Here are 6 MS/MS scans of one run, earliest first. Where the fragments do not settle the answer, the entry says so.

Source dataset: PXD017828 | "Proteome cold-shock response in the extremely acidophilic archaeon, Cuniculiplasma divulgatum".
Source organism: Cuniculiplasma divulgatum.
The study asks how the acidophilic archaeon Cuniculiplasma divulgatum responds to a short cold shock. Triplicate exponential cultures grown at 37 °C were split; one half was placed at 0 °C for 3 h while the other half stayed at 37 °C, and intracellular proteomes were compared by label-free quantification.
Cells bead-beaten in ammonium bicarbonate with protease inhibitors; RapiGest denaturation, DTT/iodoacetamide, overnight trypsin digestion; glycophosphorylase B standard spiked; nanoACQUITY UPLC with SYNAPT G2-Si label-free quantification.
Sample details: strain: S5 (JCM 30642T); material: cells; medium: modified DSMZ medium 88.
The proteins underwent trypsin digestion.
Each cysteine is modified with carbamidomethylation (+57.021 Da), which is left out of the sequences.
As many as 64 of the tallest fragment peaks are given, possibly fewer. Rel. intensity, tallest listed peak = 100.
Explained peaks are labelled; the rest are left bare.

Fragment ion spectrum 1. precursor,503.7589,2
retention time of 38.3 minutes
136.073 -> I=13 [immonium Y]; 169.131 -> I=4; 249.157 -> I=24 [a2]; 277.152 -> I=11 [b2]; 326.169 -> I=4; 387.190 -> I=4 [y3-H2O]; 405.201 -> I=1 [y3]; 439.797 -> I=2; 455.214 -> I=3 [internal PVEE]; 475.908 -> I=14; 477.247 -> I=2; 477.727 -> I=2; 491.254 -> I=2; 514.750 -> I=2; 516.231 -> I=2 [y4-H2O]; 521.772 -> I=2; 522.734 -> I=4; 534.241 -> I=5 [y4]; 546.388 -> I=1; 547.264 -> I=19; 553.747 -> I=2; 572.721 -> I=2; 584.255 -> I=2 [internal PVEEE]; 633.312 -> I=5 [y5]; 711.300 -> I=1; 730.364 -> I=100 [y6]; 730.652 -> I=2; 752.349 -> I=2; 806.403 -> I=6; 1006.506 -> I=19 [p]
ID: YIPVEEEK (probable, 85%)
Mass error: +1.4 ppm | Protein match: NifX family protein (CPM_0276, A0A1N5SP87)

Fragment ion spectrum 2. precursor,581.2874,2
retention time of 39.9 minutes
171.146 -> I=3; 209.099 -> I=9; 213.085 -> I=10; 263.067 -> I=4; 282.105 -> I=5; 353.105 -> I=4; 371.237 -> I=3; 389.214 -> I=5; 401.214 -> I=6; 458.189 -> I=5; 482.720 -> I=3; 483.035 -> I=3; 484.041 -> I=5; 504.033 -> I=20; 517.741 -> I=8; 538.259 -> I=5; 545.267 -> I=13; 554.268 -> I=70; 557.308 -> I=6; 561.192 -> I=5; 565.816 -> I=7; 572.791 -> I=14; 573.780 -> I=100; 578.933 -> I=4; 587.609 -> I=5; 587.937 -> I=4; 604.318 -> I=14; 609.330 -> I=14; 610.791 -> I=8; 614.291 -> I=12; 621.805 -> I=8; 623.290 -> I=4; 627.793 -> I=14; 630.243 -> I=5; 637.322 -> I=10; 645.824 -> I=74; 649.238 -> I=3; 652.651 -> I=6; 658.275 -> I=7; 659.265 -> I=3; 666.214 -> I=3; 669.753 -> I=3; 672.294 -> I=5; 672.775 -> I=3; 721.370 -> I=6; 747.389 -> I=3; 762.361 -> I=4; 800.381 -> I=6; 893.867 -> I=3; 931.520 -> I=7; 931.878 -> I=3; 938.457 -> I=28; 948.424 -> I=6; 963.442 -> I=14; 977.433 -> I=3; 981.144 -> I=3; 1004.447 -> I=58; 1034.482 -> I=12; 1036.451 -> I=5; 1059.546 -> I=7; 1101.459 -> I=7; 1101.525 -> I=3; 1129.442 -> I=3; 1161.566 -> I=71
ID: no peptide assigned

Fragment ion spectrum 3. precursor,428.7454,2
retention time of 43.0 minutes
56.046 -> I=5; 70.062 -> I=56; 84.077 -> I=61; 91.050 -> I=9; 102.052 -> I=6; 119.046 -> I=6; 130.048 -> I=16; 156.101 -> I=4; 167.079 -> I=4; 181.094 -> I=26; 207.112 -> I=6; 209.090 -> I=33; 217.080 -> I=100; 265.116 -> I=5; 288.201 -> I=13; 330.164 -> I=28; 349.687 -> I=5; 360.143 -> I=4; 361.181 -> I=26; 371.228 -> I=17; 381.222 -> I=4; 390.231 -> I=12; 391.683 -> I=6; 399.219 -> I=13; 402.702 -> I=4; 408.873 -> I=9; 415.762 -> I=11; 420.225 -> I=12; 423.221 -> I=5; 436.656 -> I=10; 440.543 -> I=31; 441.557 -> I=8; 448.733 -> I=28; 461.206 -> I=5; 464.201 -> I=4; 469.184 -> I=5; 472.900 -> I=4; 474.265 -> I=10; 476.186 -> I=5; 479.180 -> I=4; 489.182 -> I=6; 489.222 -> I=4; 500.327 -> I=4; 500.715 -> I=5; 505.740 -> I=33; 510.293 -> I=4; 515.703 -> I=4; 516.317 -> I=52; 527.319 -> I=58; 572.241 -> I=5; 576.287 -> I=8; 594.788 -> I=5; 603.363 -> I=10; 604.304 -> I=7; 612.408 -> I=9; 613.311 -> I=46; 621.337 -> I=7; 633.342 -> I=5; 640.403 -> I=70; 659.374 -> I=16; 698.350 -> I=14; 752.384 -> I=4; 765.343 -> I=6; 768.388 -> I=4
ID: unknown

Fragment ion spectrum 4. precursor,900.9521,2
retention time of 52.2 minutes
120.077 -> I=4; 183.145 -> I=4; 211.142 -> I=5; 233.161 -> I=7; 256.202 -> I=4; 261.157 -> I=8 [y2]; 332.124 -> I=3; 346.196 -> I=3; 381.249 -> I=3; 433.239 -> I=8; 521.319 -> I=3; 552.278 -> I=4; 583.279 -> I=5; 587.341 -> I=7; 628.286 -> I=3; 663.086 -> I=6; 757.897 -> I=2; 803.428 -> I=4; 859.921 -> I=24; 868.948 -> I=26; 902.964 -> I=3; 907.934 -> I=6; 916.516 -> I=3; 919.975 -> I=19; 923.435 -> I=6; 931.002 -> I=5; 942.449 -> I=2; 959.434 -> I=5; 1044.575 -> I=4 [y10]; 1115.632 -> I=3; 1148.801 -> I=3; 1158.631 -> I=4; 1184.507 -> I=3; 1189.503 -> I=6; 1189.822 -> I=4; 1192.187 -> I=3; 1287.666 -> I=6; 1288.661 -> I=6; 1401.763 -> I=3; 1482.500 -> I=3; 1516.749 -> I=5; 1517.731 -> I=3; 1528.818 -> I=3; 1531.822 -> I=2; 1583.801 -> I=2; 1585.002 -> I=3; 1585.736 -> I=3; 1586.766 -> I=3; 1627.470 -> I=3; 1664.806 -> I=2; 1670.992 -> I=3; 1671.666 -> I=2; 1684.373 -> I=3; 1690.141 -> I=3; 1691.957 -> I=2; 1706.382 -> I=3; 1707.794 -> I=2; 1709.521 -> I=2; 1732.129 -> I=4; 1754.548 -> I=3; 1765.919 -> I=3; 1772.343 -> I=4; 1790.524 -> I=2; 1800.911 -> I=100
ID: ATDPDSVAEVQGGILSNK (unlikely, 35%)

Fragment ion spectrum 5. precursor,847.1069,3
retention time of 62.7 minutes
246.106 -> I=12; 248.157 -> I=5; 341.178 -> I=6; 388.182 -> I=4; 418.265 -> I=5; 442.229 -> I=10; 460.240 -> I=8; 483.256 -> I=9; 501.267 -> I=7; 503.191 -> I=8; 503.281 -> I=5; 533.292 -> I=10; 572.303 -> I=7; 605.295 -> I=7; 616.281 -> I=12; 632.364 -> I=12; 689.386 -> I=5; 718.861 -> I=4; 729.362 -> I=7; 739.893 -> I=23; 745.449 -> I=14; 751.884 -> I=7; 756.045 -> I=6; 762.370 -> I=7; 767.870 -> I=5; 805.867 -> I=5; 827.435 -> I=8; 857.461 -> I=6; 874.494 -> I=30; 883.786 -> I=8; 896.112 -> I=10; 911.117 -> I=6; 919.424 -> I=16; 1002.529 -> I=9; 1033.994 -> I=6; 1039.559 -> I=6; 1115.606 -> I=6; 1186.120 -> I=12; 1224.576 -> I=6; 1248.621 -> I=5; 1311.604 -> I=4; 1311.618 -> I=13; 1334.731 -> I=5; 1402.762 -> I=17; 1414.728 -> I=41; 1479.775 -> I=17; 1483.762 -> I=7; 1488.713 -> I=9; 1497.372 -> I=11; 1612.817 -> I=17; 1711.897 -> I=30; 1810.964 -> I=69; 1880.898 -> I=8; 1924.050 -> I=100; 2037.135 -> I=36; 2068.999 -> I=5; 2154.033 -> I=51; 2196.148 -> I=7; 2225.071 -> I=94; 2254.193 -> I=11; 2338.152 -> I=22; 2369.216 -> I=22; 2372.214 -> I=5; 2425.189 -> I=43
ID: EPM(+15.99)NSIKIFNNLLLELTGFDSK (possible, 50%)

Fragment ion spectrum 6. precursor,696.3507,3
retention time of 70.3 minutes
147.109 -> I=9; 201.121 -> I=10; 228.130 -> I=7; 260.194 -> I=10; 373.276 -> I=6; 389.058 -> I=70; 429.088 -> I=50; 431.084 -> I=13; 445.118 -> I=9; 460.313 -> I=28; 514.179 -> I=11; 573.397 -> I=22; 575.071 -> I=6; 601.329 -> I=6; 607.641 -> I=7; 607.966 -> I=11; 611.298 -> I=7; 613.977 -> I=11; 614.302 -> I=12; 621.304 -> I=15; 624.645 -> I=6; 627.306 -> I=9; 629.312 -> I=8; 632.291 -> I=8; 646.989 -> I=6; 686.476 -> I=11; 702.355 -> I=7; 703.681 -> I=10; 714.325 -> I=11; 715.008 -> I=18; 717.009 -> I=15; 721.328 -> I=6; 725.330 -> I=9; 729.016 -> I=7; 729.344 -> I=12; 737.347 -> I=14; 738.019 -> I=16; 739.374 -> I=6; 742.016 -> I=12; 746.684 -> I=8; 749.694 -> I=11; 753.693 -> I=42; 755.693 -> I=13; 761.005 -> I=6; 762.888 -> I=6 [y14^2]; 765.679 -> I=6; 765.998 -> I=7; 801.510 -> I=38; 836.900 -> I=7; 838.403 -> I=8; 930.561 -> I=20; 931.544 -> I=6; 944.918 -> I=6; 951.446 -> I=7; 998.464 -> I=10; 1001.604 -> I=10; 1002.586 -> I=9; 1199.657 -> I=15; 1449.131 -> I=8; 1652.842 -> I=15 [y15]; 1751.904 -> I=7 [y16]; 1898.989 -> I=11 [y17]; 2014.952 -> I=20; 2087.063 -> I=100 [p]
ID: STFVQALADHLNDQGMIVK (possible, 45%)